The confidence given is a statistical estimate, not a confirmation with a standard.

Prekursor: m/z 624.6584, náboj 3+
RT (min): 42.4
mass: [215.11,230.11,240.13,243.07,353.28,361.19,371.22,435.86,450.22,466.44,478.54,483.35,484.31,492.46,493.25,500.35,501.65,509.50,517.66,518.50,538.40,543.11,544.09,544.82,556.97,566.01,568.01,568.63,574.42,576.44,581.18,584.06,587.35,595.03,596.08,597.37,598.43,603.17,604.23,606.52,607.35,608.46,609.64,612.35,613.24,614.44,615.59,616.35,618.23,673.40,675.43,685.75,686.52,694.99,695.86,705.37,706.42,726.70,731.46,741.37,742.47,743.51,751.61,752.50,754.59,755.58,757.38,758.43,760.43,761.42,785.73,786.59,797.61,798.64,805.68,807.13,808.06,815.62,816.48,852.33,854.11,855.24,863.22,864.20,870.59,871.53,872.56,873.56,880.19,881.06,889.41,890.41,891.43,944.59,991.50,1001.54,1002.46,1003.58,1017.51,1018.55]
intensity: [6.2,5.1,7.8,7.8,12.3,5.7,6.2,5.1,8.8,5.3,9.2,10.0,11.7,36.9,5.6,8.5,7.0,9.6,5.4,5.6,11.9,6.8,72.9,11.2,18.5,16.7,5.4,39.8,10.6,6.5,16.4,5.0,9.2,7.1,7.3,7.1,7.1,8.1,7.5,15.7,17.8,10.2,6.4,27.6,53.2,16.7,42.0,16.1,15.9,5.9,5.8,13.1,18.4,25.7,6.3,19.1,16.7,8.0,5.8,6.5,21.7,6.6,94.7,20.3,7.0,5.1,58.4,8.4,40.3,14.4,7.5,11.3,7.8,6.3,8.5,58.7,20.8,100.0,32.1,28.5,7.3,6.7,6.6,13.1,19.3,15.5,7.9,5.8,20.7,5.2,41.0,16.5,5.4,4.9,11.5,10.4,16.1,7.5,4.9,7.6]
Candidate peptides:
- LEKIEEKIEFYSSEK | 0.99
Modified residues: none
Molecular formula: C85H134N18O29
Theoretical neutral mass: 1870.9564 Da
Error: -1.6 ppm
Share of listed intensity explained: 44%
Cleavages seen: 10 of 14
Neutral mass: 1870.953 Da
Residues whose order the peaks leave open: S12-K15
Fragment assignments:
353.28: b3-H2O+
371.22: b3+
435.86: b7++
450.22: y4+
483.35: b8-H2O++
484.31: b4+
492.46: b8++
544.09: y13+++
556.97: b9++ or y9-H2O++
566.01: y9++
587.35: y14+++
613.24: y5+
614.44: y5+ isotope
694.99: y11++
742.47: b6+
743.51: b6+ isotope
751.61: y12++
760.43: y6+
761.42: y6+ isotope
815.62: y13++
870.59: b7+
880.19: y14++
889.41: y7+
890.41: y7+ isotope
1002.46: y8+
1003.58: y8+ isotope

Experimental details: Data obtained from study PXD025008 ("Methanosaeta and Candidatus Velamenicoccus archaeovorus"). Experimental condition: run type: fraction series; organism: Methanosaeta and Candidatus Velamenicoccus archaeovorus (enrichment culture); material: cells; medium: methanogenic medium with limonene as carbon source; fraction: gel slice 10. Peptides were produced with trypsin as the protease. Acquired on LTQ Orbitrap Velos with CID. Fragment tolerance: 0.5 m/z.